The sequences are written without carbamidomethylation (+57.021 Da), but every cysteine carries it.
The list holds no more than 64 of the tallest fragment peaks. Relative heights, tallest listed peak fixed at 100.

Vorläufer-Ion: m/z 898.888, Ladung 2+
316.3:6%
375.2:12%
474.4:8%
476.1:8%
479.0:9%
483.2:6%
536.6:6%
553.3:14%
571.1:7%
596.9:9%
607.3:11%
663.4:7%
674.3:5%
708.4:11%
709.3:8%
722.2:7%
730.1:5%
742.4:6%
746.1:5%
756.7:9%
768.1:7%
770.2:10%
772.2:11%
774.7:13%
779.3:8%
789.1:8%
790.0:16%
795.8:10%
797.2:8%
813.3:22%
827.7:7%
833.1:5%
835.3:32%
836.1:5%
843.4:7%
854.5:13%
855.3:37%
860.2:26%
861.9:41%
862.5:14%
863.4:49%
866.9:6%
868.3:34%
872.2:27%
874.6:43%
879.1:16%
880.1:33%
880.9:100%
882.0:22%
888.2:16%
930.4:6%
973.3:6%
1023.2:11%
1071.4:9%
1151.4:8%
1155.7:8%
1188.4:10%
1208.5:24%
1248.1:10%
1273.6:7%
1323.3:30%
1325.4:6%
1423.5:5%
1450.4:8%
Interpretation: ISSSVDGGAEDATTDEDK
Confidence: probable
Modified residues: none | Calculated mass: 1795.7596 Da | Bonds covered: 8 of 17 | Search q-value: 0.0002
Assignments: y13 (1323.3), y12 (1208.5), y16-H2O++ (790.0), b4 (375.2), y6 (708.4), y5 (607.3), y9 (1023.2), b12-H2O (1071.4), y11 (1151.4), b5 (474.4), y7 (779.3), b14-H2O (1273.6)

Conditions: Taxonomy: Ceratopteris richardii. Experimental condition: run type: fraction series; material: frond extract; extract: native extract, size exclusion chromatography. Protease: trypsin. MS instrument: Orbitrap Fusion. Fragment tolerance: 0.5 m/z.